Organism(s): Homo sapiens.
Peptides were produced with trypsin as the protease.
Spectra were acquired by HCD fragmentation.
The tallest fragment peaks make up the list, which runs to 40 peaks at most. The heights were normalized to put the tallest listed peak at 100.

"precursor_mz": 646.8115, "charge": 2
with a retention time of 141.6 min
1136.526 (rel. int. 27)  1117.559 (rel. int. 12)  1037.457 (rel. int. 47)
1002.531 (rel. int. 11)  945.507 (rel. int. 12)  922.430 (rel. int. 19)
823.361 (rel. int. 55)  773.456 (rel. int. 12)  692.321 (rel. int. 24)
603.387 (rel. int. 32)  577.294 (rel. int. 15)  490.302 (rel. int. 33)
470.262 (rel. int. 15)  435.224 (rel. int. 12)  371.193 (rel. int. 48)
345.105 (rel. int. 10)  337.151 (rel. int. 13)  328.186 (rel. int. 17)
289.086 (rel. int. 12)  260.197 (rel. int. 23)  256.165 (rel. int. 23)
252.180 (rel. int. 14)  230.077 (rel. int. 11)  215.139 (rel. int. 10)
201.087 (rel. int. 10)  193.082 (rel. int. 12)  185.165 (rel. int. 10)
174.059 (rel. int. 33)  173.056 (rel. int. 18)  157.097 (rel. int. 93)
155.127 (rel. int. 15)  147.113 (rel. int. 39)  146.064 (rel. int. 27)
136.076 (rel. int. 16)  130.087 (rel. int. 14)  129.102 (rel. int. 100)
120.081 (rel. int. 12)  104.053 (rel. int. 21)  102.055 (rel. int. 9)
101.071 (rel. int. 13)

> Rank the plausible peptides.
[+43.0058]-IVDVMDSSQQK
Assignment confidence: 0.99
Other possibilities: none

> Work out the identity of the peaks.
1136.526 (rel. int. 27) [y10]  1117.559 (rel. int. 12) [?]  1037.457 (rel. int. 47) [y9]
1002.531 (rel. int. 11) [?]  945.507 (rel. int. 12) [?]  922.430 (rel. int. 19) [y8]
823.361 (rel. int. 55) [y7]  773.456 (rel. int. 12) [?]  692.321 (rel. int. 24) [y6]
603.387 (rel. int. 32) [?]  577.294 (rel. int. 15) [y5]  490.302 (rel. int. 33) [?]
470.262 (rel. int. 15) [b4]  435.224 (rel. int. 12) [?]  371.193 (rel. int. 48) [b3]
345.105 (rel. int. 10) [?]  337.151 (rel. int. 13) [?]  328.186 (rel. int. 17) [?]
289.086 (rel. int. 12) [?]  260.197 (rel. int. 23) [?]  256.165 (rel. int. 23) [b2]
252.180 (rel. int. 14) [?]  230.077 (rel. int. 11) [?]  215.139 (rel. int. 10) [?]
201.087 (rel. int. 10) [?]  193.082 (rel. int. 12) [?]  185.165 (rel. int. 10) [?]
174.059 (rel. int. 33) [?]  173.056 (rel. int. 18) [?]  157.097 (rel. int. 93) [b1]
155.127 (rel. int. 15) [?]  147.113 (rel. int. 39) [y1]  146.064 (rel. int. 27) [?]
136.076 (rel. int. 16) [?]  130.087 (rel. int. 14) [y1-17]  129.102 (rel. int. 100) [a1]
120.081 (rel. int. 12) [?]  104.053 (rel. int. 21) [imm M]  102.055 (rel. int. 9) [?]
101.071 (rel. int. 13) [imm Q]

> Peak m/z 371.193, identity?
The peak at m/z 371.193 is b3: the first 3 residues (IVD), charge 1+.